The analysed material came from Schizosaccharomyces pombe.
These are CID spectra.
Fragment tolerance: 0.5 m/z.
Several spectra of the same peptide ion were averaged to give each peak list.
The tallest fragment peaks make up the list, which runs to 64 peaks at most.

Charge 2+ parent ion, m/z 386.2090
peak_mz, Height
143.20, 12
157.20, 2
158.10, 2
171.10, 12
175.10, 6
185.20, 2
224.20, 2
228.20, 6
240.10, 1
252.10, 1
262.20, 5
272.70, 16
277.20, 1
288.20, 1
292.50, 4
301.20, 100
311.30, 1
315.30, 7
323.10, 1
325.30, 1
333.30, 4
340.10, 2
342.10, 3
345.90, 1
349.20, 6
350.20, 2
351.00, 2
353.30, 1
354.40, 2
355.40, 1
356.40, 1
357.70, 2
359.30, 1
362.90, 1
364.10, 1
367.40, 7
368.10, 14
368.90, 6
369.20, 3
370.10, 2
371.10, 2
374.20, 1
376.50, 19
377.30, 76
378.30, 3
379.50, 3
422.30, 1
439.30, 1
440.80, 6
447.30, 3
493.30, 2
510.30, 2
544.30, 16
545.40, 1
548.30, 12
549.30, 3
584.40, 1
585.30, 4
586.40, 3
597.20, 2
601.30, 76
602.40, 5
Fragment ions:
175.10 → y1 +R
262.20 → y2 +S
333.30 → y3 +A
447.30 → y4 +N
544.30 → y5 +P
272.70 → y5++
601.30 → y6 +G
301.20 → y6++
171.10 → b2 +GL
228.20 → b3 +G
510.30 → b6 +PNA
315.30 → y3-H2O
493.30 → b6-NH3
143.20 → a2
377.30 → prec-H2O++
545.40 → y5 isotope
602.40 → y6 isotope
Peptide: GLGPNASR - secure, 99%
Theoretical neutral mass: 770.4035 Da
Bond coverage: 6 of 7
Order taken from the database: G1-L2